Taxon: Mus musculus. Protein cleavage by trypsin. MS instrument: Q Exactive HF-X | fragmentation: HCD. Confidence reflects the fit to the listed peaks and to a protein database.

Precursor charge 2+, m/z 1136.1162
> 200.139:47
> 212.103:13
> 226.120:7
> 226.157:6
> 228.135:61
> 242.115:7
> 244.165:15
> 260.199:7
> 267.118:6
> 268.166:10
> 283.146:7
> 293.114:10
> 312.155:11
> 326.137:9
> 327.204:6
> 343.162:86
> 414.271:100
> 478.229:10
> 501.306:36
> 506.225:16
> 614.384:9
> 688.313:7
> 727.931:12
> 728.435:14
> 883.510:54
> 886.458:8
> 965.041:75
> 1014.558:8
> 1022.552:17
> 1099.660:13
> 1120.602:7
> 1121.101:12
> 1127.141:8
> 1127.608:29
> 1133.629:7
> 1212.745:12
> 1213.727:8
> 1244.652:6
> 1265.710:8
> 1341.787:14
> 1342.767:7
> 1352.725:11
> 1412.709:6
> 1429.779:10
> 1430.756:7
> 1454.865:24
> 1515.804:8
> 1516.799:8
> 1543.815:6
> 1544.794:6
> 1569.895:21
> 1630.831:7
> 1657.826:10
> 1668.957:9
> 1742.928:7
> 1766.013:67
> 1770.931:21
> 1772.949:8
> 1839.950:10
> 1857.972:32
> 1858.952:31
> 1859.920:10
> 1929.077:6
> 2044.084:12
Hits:
- NIDYPVDLEISRELLSPGIK [0.99]
PTMs: none
Molecular formula: C102H167N25O33
Calculated mass: 2270.2158 Da
Mass error: +0.9 ppm
Explained intensity: 76%
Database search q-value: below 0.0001
Protein match: Ubiquitin carboxyl-terminal hydrolase 10 (Usp10, P52479)
Protein's organism: Mus musculus
Precursor neutral mass: 2270.218 Da
Assigned peaks: y4 = 414.271, b3 = 343.162, y17 2+ = 965.041, y16 = 1766.013, b2 = 228.135, y16 2+ = 883.510, a2 = 200.139, y5 = 501.306, b16 = 1857.972, p-NH3 2+ = 1127.608, y13 = 1454.865, b15 = 1770.931, y14 = 1569.895, y18 2+ = 1022.552, b4 = 506.225, y13 2+ 13C = 728.435, y12 = 1341.787, y10 = 1099.660, y11 = 1212.745, y13 2+ = 727.931, y18 = 2044.084, PVD internal = 312.155, b14 = 1657.826, PGI internal = 268.166, a4 = 478.229, b16-H2O = 1839.950, b3-NH3 = 326.137, y15 = 1668.957, y6 = 614.384, a15 = 1742.928, y2 = 260.199, SPG internal = 242.115, y17 = 1929.077